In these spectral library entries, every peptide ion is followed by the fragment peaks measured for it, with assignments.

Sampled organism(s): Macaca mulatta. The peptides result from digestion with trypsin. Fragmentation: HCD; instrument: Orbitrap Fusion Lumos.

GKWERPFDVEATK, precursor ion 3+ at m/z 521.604
136.075; 39
139.086; 36
141.102; 43
147.112; 151 y1
149.044; 23
159.077; 38
159.091; 38 Imm-W
169.097; 76 b2-NH3
175.119; 78
178.208; 115
183.149; 111
186.123; 231 b2
207.112; 30
211.144; 113
225.136; 18
230.152; 28 y2-H2O
240.136; 28
248.161; 70 y2
272.862; 19
278.930; 19
288.134; 42
299.059; 30
301.060; 39
319.198; 66 y3
333.188; 38
339.204; 24
372.203; 51 b3
380.086; 23
407.836; 22
428.276; 23
433.865; 23
446.276; 25
464.765; 310
472.231; 36 int(WER)
482.116; 22
484.320; 28
485.327; 29
488.245; 23
489.199; 28
496.923; 29
502.597; 50 y12(3+)
502.933; 59 y12(3+) iso1
512.787; 26
513.274; 21
515.600; 38 precursor-H2O(3+)
516.265; 49
531.786; 53 y9(2+)
547.316; 137 y5
558.286; 32 b9(2+)
573.518; 25
590.328; 78
596.305; 183 y10(2+)
597.402; 32
600.328; 44 int(KWER)
600.820; 38
622.806; 59 b10(2+)
648.371; 62
649.374; 69
657.355; 30 b5
658.340; 53
658.833; 31
680.336; 63 y11-H2O(2+)
680.840; 85 y11-NH3(2+)
689.344; 999 y11(2+)
689.734; 18
699.377; 27
700.375; 61
709.842; 26
718.383; 196
726.452; 32
735.400; 66
736.402; 104 b6-H2O
831.351; 27
831.464; 107
883.471; 63 b7-H2O
906.449; 43 y8
928.516; 61
1059.489; 82
1102.555; 28
1130.526; 111
1231.573; 42
P(correct): 99%